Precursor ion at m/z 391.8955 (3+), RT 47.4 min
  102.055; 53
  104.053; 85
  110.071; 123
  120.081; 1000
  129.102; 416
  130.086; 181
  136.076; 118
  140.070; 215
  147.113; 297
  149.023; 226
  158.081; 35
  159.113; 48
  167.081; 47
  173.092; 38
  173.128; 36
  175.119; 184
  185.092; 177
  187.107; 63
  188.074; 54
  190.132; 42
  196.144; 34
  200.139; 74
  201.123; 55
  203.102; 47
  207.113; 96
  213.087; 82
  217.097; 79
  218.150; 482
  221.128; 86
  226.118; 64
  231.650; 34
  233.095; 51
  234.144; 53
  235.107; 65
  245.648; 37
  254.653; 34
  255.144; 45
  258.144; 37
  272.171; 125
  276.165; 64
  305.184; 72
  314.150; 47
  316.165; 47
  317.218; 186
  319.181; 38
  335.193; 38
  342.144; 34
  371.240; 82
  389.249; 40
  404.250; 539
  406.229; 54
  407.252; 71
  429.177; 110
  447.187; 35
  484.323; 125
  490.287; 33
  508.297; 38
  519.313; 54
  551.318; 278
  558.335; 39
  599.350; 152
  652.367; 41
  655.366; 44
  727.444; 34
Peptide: RIHTFIATSK
Match probability: 99%
Also possible: none
Mods: none | Molecular formula: C53H88N16O14 | Precursor mass error: -1.6 ppm | Intensity explained: 34% | Bond coverage: 7 of 9 | Precursor neutral mass: 1172.665 Da
Ions assigned:
* 147.113 = y1+
* 234.144 = y2+
* 335.193 = y3+
* 406.229 = y4+
* 519.313 = y5+
* 407.252 = b3+
* 508.297 = b4+
* 254.653 = b4++
* 655.366 = b5+
* 129.102 = y1-H2O+
* 130.086 = y1-NH3+
* 490.287 = b4-H2O+
* 245.648 = b4-H2O++
* 319.181 = b5-H2O++
* 110.071 = imm(H)
* 120.081 = imm(F)

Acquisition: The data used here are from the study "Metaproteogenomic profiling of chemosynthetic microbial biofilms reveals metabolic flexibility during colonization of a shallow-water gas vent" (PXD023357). Experimental condition: organism: microbial mat metagenome (Epsilon- and Gammaproteobacteria); material: filamentous microbial biofilm; setting: shallow-water marine gas vent, about 3 m depth; extract: total protein, Laemmli buffer and urea, in-gel trypsin digest; method: label-free nanoLC-MS/MS, C18, Q Exactive HF, data-dependent acquisition. Proteins were cut into peptides with trypsin.